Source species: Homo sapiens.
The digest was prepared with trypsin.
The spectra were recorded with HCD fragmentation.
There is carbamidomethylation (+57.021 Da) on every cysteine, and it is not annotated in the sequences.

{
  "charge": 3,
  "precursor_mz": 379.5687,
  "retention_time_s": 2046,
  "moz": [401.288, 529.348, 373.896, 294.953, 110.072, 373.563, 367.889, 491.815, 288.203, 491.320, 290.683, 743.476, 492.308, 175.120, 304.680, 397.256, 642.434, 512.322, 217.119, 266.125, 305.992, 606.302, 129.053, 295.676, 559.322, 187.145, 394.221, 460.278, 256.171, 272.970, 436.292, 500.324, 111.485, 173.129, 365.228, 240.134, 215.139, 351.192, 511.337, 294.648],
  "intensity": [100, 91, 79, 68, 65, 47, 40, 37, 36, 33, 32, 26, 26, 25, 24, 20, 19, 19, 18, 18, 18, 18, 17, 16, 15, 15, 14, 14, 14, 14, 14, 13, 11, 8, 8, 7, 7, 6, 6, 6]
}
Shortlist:
* HQKTLQLLR: firm
Modifications: none
Formula: C50H89N17O13
Precursor mass error: +1.5 ppm
Intensity explained: 63%
Backbone bonds with an ion: 8 of 8
Precursor neutral mass: 1135.684 Da
Residues whose order the peaks leave open: none
Annotated peaks: 110.072: immonium H; 175.120: y1; 187.145: internal TL-CO; 215.139: internal TL; 266.125: b2; 288.203: y2; 295.676: b5-H2O(2+); 304.680: b5(2+); 373.563: prec-H2O(3+); 373.896: prec-NH3(3+); 394.221: b3; 401.288: y3; 436.292: y7(2+); 491.320: y8-H2O(2+); 500.324: y8(2+); 511.337: y4-H2O; 512.322: y4-NH3; 529.348: y4; 642.434: y5; 743.476: y6